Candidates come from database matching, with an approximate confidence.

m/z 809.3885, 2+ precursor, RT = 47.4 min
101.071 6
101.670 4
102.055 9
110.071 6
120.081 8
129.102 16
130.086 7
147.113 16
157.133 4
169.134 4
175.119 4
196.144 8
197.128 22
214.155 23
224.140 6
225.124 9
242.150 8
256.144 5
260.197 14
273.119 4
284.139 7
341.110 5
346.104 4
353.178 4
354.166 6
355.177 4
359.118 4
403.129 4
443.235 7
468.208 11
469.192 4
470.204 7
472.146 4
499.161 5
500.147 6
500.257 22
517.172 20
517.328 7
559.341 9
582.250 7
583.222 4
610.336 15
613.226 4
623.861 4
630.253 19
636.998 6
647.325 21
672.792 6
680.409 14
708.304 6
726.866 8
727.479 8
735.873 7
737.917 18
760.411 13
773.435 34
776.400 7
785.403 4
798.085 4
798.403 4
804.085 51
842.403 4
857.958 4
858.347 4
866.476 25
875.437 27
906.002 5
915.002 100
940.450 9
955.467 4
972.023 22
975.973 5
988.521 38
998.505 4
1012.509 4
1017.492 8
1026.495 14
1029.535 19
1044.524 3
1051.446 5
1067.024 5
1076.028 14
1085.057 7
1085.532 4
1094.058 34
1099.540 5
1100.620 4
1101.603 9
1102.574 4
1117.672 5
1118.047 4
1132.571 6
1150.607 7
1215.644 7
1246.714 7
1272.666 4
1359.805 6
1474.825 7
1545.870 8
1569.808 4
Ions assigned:
988.521 → y9
875.437 → y8
500.257 → y5
647.325 → y6
517.172 → b5
630.253 → b6
760.411 → y7
1101.603 → y10
120.081 → Imm-F
735.873 → y14-H2O++
443.235 → y4
1215.644 → y11
500.147 → b5-NH3
499.161 → b5-H2O
1272.666 → y12
403.129 → b4
346.104 → b3
273.119 → TGN internal
613.226 → b6-NH3
175.119 → y1
Top hit: [Delta:H(2)C(2)]-CDTGNILDIFGPGNR
Assignment confidence: 65%
Precursor neutral mass: 1616.762 Da

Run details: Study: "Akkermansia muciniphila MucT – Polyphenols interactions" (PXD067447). Sample organism: Akkermansia muciniphila ATCC BAA-835. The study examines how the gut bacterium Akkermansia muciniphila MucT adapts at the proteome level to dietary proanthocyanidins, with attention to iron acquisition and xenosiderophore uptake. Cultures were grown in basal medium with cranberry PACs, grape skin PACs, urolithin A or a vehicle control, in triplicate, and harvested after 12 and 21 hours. Recorded for this sample: strain: MucT (ATCC BAA-835); material: cells; medium: basal medium; treatment: vehicle control; time: 21 h. The protease used was trypsin. Measured on Orbitrap Exploris 480 (HCD).